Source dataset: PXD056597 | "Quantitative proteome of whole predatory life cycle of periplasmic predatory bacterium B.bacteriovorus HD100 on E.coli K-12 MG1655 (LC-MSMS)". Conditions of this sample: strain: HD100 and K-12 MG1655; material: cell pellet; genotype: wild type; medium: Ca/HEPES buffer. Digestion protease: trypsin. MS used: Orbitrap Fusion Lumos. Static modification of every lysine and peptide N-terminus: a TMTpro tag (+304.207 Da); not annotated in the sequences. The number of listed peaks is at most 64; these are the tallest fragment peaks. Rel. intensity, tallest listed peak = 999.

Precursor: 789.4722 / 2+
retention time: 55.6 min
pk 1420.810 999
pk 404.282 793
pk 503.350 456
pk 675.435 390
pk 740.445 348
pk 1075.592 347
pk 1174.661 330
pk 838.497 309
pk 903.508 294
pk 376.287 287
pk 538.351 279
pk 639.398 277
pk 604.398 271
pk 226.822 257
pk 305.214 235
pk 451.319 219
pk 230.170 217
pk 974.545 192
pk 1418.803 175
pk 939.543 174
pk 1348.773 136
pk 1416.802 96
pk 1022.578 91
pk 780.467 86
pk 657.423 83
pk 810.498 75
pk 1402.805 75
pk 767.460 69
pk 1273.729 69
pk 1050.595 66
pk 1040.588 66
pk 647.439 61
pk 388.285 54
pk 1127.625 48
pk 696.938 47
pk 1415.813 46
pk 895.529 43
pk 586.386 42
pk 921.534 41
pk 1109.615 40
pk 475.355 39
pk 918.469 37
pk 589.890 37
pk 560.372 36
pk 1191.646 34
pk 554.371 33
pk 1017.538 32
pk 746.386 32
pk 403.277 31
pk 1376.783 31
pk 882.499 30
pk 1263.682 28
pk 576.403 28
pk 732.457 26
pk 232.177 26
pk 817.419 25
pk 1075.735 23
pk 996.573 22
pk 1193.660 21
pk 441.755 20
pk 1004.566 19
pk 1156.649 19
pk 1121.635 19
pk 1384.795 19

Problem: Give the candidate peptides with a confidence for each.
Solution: VVTAYTTSK
How sure: very high

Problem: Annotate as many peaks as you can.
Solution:
451.32 y1
538.35 y2
639.40 y3
740.45 y4
903.51 y5
974.55 y6
1075.59 y7
1174.66 y8
404.28 b1
503.35 b2
604.40 b3
675.44 b4
838.50 b5
939.54 b6
1040.59 b7
1127.63 b8
1156.65 y8-18
586.39 b3-18
657.42 b4-18
921.53 b6-18
1022.58 b7-18
1109.62 b8-18
376.29 a1
475.36 a2
576.40 a3
647.44 a4
810.50 a5
780.47 precursor-18^2
305.21 intact tag

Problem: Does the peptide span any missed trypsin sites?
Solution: No site was missed.

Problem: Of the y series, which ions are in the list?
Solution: y1, y2, y3, y4, y5, y6, y7 and y8.

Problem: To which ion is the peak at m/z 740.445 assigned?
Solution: At m/z 740.445 the ion is y4, which denotes the last 4 residues (TTSK), charge 1+.